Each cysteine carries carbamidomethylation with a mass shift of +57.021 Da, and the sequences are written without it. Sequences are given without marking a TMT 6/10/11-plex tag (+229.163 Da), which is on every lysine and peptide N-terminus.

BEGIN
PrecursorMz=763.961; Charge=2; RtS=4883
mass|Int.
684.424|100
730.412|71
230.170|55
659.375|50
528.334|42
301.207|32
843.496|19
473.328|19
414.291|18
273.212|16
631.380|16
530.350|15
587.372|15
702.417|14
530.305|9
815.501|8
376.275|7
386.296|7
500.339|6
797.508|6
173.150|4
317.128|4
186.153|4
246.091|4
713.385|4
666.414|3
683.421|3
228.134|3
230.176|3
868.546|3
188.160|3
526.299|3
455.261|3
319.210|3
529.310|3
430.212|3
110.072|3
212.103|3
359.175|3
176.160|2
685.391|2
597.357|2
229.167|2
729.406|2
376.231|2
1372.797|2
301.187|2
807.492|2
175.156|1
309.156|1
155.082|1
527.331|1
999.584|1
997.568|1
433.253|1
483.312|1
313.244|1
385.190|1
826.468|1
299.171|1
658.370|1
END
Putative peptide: ALNMAIPGGPK
Match probability: 99%
Mods: only the fixed ones
Elemental formula: C63[13C]8H121N15[15N]2O17S
Matched intensity: 88%
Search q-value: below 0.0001
From protein: Pre-mRNA-processing-splicing factor 8 (PRPF8, Q6P2Q9)
Location: 268-278
Species: Homo sapiens
Precursor neutral mass: 1525.907 Da
Matched peaks: 684.424 -> y(5), 730.412 -> b(5), 230.170 -> cleaved tag, 659.375 -> b(4), 528.334 -> b(3), 301.207 -> b(1), 843.496 -> b(6), 473.328 -> y(2), 414.291 -> b(2), 273.212 -> a(1), 631.380 -> a(4), 530.350 -> y(3), 587.372 -> y(4), 702.417 -> a(5), 815.501 -> a(6), 376.275 -> y(1), 386.296 -> a(2), 500.339 -> a(3), 797.508 -> y(6), 317.128 -> internal NMA, 246.091 -> internal NM, 713.385 -> b(5)-NH3, 228.134 -> internal LN, 868.546 -> y(7), 430.212 -> internal LNMA, 212.103 -> internal PGG, 359.175 -> internal LNM, 309.156 -> internal PGGP, 155.082 -> internal PG, 999.584 -> y(8), 997.568 -> b(8), 826.468 -> b(6)-NH3

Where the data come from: The biological material was derived from Homo sapiens. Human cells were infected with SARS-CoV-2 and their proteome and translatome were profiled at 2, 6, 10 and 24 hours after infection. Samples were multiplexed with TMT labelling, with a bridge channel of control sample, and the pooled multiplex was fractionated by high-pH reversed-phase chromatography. The sample: run type: fraction series; material: cells; fraction: 7. Peptides were produced with trypsin as the protease. MS2 spectra: HCD, acquired on Q Exactive HF.